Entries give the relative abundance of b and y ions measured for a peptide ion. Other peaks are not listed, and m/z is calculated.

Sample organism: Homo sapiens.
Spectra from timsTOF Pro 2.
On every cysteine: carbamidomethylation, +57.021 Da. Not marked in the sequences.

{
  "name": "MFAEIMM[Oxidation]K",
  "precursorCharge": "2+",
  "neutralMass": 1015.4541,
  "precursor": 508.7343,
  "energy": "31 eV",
  "x": [279.116, 479.196, 667.315, 723.320, 738.352, 885.421],
  "i": [100, 98, 41, 63, 66, 45],
  "annotation": ["b2", "b4", "y5", "b6", "y6", "y7"]
}

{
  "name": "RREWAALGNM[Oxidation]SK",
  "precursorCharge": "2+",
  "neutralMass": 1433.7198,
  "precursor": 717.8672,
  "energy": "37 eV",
  "x": [381.180, 442.252, 495.223, 552.245, 736.366, 883.490, 1122.525, 1288.621],
  "i": [54, 98, 74, 27, 64, 100, 14, 43],
  "annotation": ["y3", "b3", "y4", "y5", "y7", "b7", "y10", "b11"]
}

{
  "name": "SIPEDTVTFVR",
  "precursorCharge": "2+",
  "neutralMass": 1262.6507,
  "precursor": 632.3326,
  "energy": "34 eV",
  "x": [421.256, 522.303, 722.420, 966.489, 990.478, 1063.542],
  "i": [85, 75, 76, 100, 49, 45],
  "annotation": ["y3", "y4", "y6", "y8", "b9", "y9"]
}